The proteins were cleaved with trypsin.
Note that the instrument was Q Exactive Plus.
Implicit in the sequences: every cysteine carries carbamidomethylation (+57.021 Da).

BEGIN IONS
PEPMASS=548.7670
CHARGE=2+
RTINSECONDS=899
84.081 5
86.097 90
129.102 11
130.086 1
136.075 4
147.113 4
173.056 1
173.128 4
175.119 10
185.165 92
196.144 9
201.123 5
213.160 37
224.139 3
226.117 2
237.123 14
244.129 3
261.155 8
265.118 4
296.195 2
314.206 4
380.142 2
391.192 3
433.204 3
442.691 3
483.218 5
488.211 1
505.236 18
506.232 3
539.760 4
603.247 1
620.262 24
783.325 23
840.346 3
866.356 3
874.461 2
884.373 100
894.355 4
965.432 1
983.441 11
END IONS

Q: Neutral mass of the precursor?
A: It is 1095.519 Da, since (m/z − 1.00728) × 2 gives that value.

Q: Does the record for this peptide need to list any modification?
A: No modification to report.

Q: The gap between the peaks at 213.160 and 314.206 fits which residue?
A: Gap 101.046: threonine (T), residue mass 101.048.

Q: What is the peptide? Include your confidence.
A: IVTYDNSER - firm

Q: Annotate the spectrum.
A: 86.097: imm(L/I) | 136.075: imm(Y) | 173.128: VT-CO internal | 175.119: y1 | 185.165: a2 | 201.123: VT internal | 213.160: b2 | 237.123: TY-CO internal | 265.118: TY internal | 296.195: b3-H2O | 314.206: b3 | 380.142: TYD internal | 391.192: y3 | 442.691: y7++ | 483.218: y8-H2O++ | 488.211: y4-NH3 | 505.236: y4 | 539.760: precursor-H2O++ | 620.262: y5 | 783.325: y6 | 866.356: y7-H2O | 884.373: y7 | 965.432: y8-H2O | 983.441: y8

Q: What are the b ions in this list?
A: b2 and b3.

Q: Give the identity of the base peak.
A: The annotation at m/z 884.373 is y7, which stands for the last 7 residues (TYDNSER), charge 1+.

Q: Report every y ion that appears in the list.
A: y1, y3, y4, y5, y6, y7 and y8.